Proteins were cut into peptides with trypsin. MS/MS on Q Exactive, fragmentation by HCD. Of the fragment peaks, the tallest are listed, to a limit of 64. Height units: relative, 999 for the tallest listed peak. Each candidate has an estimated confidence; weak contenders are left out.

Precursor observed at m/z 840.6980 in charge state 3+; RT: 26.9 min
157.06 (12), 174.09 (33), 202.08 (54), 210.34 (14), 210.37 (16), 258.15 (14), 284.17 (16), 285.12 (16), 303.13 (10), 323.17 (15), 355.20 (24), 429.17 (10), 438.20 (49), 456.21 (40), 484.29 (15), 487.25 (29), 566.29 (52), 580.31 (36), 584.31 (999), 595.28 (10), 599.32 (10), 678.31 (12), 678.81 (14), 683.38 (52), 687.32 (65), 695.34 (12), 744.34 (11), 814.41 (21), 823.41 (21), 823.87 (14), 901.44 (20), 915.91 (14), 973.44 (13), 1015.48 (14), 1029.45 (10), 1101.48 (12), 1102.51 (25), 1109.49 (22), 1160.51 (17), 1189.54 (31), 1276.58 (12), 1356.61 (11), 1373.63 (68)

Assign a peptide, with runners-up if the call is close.
  NSTGSQDGQASNPSSSNSSQDSLHK | very strong

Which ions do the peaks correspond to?
m/z 174.09: a2
m/z 202.08: b2
m/z 284.17: y2
m/z 285.12: b3-H2O
m/z 303.13: b3
m/z 429.17: b5-H2O
m/z 484.29: y4
m/z 595.28: y11 2+
m/z 599.32: y5
m/z 678.31: y13-H2O 2+
m/z 678.81: y13-NH3 2+
m/z 687.32: y13 2+
m/z 744.34: y14 2+
m/z 814.41: y7
m/z 901.44: y8
m/z 915.91: y18 2+
m/z 973.44: y19 2+
m/z 1015.48: y9
m/z 1102.51: y10
m/z 1109.49: y22 2+
m/z 1189.54: y11
m/z 1276.58: y12
m/z 1356.61: y13-NH3
m/z 1373.63: y13

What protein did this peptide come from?
PTPRF interacting protein alpha 1 (PPFIA1, A0A8V1A772, Gallus gallus), residues 806 to 830.

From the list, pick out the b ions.
b2 and b3.